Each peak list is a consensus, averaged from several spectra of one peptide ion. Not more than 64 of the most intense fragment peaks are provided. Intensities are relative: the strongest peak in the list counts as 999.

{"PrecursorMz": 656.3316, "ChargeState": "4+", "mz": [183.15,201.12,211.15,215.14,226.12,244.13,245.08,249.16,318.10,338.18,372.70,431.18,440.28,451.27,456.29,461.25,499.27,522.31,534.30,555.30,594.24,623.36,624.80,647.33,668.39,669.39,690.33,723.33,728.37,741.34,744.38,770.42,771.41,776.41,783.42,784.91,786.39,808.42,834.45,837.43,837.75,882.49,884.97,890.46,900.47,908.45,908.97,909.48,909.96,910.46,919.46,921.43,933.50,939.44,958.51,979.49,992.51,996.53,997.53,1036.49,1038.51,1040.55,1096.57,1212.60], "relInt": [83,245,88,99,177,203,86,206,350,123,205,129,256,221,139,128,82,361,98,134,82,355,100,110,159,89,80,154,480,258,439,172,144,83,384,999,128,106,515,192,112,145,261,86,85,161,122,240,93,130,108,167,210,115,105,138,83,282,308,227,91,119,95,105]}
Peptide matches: {"ISDDLYVFKDASGTIN(deam)VDIDHKR": "very strong"}
Elemental formula: C115H180N30O40
Theoretical neutral mass: 2621.2973 Da
Matched intensity: 29%
Protein match: Protein YgiW (ygiW, P0ADU5)
Taxon: Escherichia coli
Residues the ladder does not order: I1-S2, L5-Y6, F8-K9, D10-I15, H21-R23
Labelled peaks:
- 201.12: b2
- 318.10: internal-SDD
- 431.18: b4
- 440.28: y3
- 499.27: y8^2+
- 555.30: y4
- 668.39: y5
- 669.39: y5 isotope
- 771.41: y14^2+
- 783.42: y6
- 882.49: y7
- 900.47: y16-17^2+
- 908.97: y16^2+
- 909.48: y16^2+ isotope
- 909.96: y16^2+ 2nd isotope
- 910.46: y16^2+ 3rd isotope
- 958.51: y17^2+
- 979.49: y8-18
- 997.53: y8
- 1096.57: y19^2+

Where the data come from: The sample comes from Escherichia coli. Ions fragmented via HCD.